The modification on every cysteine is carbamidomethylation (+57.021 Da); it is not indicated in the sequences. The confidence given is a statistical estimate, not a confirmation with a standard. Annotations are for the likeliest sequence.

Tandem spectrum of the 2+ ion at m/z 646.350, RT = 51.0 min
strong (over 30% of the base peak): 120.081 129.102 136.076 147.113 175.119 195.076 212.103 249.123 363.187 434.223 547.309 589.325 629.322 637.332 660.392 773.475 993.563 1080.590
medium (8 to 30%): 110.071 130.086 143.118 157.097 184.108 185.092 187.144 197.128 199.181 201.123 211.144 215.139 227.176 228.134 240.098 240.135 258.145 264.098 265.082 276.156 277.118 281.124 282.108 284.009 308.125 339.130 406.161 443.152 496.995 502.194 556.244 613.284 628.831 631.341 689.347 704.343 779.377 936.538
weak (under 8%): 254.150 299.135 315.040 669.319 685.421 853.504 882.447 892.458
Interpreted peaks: [(147.113, "y(1) +K"), (276.156, "y(2) +E"), (363.187, "y(3) +S"), (434.223, "y(4) +A"), (547.309, "y(5) +L"), (660.392, "y(6) +L"), (773.475, "y(7) +L"), (936.538, "y(8) +Y"), (993.563, "y(9) +G"), (1080.590, "y(10) +S"), (589.325, "y(11)²⁺ +P"), (212.103, "b(2) +NP"), (299.135, "b(3) +S"), (129.102, "y(1)-H2O"), (130.086, "y(1)-NH3"), (258.145, "y(2)-H2O"), (195.076, "b(2)-NH3"), (281.124, "b(3)-H2O"), (282.108, "b(3)-NH3"), (339.130, "b(4)-NH3"), (502.194, "b(5)-NH3"), (184.108, "a(2)"), (157.097, "internal PS-CO"), (185.092, "internal PS"), (199.181, "internal LL-CO"), (227.176, "internal LL"), (308.125, "internal SGY"), (631.341, "internal PSGYLL"), (136.076, "Imm-Y")]
Proposed sequence: NPSGYLLLASEK - 99%
Modified residues: none
Monoisotopic mass: 1290.6820 Da
Matched intensity: 62%
Protein match: FAD-dependent oxidoreductase domain-containing protein 1 (FOXRED1, Q96CU9)
Species: Homo sapiens
Precursor neutral mass: 1290.685 Da
Order taken from the database: none

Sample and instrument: Taxon: Homo sapiens. Fragment ions were generated by HCD.